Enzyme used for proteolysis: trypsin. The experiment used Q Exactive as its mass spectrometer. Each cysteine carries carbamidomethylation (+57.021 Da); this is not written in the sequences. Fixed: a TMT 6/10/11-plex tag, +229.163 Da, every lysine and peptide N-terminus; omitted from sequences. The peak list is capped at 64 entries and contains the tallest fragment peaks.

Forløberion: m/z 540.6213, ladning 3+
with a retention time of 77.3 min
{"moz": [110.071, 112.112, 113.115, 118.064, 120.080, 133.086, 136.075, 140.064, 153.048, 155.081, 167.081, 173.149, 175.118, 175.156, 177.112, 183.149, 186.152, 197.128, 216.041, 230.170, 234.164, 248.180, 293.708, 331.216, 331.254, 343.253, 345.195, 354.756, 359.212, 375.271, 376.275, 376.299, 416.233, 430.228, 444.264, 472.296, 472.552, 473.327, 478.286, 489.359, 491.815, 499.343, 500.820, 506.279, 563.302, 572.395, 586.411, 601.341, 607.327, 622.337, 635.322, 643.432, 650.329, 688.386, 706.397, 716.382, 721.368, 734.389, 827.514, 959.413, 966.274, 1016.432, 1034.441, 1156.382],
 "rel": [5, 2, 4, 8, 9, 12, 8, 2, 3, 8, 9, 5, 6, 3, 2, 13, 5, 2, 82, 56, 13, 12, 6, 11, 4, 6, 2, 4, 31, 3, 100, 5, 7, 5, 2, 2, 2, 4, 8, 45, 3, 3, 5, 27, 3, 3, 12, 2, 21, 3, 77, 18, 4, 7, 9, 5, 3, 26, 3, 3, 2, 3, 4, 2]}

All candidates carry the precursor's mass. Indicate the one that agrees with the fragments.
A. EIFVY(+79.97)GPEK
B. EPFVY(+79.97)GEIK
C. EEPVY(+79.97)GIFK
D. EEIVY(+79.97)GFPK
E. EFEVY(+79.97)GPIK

E. b and y ion matches: 3 for A, 3 for B, 2 for C, 4 for D and 10 for E.

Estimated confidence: 0.99
Fragment annotation:
ion	m/z
y1	376.28
y2	489.36
y3	586.41
y3^2	293.71
y4	643.43
b1	359.21
b2	506.28
b3	635.32
b4	734.39
b6	1034.44
b4-H2O	716.38
b5-H2O	959.41
b6-H2O	1016.43
a1	331.22
a2	478.29
a3	607.33
a4	706.40
internal-GP	155.08
imm(F)	120.08
imm(Y)	136.08
imm(Y(ph))	216.04
intact tag	230.17